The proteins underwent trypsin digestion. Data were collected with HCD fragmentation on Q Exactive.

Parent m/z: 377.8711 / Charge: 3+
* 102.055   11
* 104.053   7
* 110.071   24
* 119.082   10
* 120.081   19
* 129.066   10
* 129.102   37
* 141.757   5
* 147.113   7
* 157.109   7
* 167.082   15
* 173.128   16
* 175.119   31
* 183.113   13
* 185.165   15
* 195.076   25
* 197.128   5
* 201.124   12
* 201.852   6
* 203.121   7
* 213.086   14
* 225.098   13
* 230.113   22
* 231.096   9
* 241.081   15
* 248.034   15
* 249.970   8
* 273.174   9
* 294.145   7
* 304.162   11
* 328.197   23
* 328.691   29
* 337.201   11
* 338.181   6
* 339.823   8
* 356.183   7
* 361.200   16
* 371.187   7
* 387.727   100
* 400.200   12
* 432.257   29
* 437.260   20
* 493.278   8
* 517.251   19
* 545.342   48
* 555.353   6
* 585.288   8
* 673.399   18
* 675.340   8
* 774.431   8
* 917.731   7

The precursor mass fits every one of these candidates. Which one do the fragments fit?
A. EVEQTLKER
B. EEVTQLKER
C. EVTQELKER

Answer: B
Matched b and y ions by option: 6 for A, 9 for B and 5 for C.

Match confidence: secure
Peak annotations: 387.727 is y6++, 545.342 is y4, 175.119 is y1, 328.691 is y5-NH3++, 432.257 is y3, 328.197 is y5-H2O++, 230.113 is int(TQ), 437.260 is y7++, 673.399 is y5, 173.128 is int(VT-CO), 241.081 is b2-H2O, 183.113 is int(VT-H2O), 201.124 is int(VT), 304.162 is y2, 337.201 is y5++, 102.055 is a1, 273.174 is y4++, 231.096 is a2, 157.109 is y1-H2O